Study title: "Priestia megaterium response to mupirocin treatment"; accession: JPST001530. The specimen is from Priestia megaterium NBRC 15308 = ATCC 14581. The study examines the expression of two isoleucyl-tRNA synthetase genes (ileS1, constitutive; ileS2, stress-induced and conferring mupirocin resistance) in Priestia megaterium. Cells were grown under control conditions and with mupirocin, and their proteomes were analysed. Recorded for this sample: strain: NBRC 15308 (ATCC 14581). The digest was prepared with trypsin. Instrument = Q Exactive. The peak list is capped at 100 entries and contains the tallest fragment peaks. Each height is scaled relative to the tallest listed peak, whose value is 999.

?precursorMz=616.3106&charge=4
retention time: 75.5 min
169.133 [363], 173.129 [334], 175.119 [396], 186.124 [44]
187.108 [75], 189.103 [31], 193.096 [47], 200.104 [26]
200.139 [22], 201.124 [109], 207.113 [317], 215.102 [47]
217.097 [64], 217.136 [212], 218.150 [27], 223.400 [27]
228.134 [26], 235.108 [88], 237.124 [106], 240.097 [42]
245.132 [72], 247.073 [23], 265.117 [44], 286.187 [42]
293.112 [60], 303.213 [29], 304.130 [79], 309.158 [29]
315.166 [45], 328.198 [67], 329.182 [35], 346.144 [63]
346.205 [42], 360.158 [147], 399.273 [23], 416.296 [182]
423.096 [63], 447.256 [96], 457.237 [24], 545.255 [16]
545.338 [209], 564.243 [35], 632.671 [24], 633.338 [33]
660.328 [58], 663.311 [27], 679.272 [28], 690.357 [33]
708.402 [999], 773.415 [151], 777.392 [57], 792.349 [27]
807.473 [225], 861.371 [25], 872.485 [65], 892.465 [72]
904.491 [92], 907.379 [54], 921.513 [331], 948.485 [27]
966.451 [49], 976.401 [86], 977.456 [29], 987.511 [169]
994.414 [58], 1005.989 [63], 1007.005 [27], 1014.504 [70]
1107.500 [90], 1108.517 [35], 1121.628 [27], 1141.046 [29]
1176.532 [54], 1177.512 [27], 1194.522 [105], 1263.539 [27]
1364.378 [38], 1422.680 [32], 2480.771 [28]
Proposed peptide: FSSIDEYRDVESLNVYEIKR 99%
Mods: none; Elemental formula: C109H168N28O37; Monoisotopic mass: 2461.2125 Da; Explained intensity: 57%; Bond coverage: 11 of 19; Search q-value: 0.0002; Taxon: Priestia megaterium; Neutral mass: 2461.213 Da; Order taken from the database: F1-S2, S3-I4, D5-E6, Y7-E11, S12-L13
Explained peaks: internal SI-CO at 173.129, y1 at 175.119, internal DV-CO at 187.108, y3-NH3^2 at 200.139, internal SI at 201.124, a2 at 207.113, internal DV at 215.102, b2-H2O at 217.097, internal LN at 228.134, b2 at 235.108, internal EY-CO at 265.117, y2-NH3 at 286.187, internal EY at 293.112, y2 at 303.213, b3-H2O at 304.130, internal SLN at 315.166, y3-NH3 at 399.273, y3 at 416.296, y4 at 545.338, internal DEYR at 564.243, y5 at 708.402, y6 at 807.473, y14^2 at 892.465, y7-NH3 at 904.491, y7 at 921.513, y15-NH3^2 at 948.485, y16-NH3^2 at 1005.989, y16^2 at 1014.504, y9 at 1121.628